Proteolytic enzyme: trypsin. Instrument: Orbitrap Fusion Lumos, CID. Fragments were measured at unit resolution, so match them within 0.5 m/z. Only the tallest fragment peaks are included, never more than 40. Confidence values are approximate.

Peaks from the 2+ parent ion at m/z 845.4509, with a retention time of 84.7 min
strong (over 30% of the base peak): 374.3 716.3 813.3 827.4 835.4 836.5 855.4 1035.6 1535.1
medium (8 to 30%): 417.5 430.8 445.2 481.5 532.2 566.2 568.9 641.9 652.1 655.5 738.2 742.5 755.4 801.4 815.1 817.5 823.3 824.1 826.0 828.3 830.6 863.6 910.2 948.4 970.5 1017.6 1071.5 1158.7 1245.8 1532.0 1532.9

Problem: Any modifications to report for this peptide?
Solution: Yes. Mods: a TMT 6/10/11-plex tag on the N-terminus.

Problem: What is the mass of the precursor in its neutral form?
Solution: The value is 1688.887 Da, the product of (m/z − 1.00728) and 2.

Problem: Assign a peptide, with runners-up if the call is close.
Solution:
* [+229.1629]-GSASSTDLSPQAIAR, 99%

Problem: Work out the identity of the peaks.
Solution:
655.5,y6
742.5,y7
855.4,y8
970.5,y9
1071.5,y10
1158.7,y11
1245.8,y12
374.3,b2
445.2,b3
532.2,b4
835.4,b7
948.4,b8
1035.6,b9
817.5,b7-18
1017.6,b9-18